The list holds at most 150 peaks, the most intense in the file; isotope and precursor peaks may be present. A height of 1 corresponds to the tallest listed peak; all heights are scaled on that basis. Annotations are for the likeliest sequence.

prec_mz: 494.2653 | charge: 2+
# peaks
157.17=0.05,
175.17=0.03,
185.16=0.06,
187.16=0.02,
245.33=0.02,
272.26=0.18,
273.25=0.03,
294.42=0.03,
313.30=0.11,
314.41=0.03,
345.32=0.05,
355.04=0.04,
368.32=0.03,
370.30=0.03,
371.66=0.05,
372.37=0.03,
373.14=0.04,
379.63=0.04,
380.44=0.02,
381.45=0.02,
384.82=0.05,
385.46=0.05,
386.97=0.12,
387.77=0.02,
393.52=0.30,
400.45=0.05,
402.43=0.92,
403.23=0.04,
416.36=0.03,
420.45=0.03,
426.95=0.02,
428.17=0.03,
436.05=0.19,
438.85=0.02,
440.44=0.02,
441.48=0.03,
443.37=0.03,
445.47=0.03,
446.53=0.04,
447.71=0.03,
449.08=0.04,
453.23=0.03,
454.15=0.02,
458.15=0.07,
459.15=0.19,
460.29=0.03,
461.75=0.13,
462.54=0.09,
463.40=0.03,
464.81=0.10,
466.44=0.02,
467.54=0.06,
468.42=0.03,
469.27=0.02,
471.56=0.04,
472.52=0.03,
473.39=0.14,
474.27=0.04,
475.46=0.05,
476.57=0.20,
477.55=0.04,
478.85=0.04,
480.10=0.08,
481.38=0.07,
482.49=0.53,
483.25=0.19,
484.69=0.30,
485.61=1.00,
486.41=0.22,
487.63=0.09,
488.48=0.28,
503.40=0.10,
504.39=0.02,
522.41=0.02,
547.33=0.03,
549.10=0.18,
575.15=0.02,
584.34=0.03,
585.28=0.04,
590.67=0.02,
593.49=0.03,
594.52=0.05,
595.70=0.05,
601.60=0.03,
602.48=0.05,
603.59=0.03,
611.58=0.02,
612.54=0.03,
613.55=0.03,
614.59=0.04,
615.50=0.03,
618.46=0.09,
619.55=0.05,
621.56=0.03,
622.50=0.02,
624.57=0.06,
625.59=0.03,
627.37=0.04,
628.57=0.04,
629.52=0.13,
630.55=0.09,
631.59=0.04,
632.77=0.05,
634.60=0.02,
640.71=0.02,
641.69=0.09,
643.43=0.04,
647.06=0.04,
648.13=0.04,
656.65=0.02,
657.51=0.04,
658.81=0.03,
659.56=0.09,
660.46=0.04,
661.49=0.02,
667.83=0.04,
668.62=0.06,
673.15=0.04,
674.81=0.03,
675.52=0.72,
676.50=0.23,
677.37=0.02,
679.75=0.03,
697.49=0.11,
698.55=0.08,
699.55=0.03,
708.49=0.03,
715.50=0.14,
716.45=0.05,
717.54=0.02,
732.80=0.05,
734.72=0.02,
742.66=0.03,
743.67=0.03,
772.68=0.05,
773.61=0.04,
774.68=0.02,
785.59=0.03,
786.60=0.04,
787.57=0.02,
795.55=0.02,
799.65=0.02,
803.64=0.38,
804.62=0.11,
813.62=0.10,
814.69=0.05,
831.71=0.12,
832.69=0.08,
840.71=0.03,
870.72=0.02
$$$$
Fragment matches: 313.30 b3, 345.32 y3, 370.30 b4, 393.52 y8-H2O^2+, 402.43 y8^2+, 446.53 y4, 459.15 y9^2+, 485.61 precursor-H2O^2+, 503.40 y5, 504.39 y5 isotope, 618.46 y6, 619.55 y6 isotope, 643.43 b7, 675.52 y7, 676.50 y7 isotope, 803.64 y8, 804.62 y8 isotope, 813.62 b9, 814.69 b9 isotope
Ranked matches:
1. ALQGDGTGIR	99%
Molecular formula: C40H70N14O15; Monoisotopic mass: 986.5145 Da; Precursor mass error: +1.6 ppm; Explained intensity: 37%; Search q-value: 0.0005

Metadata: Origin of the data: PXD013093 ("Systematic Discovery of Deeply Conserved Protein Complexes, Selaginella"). Organism: Selaginella moellendorffii. The digesting enzyme was trypsin. The measurements were made on Orbitrap Fusion Lumos. MS2 resolution: low (0.5 m/z tolerance).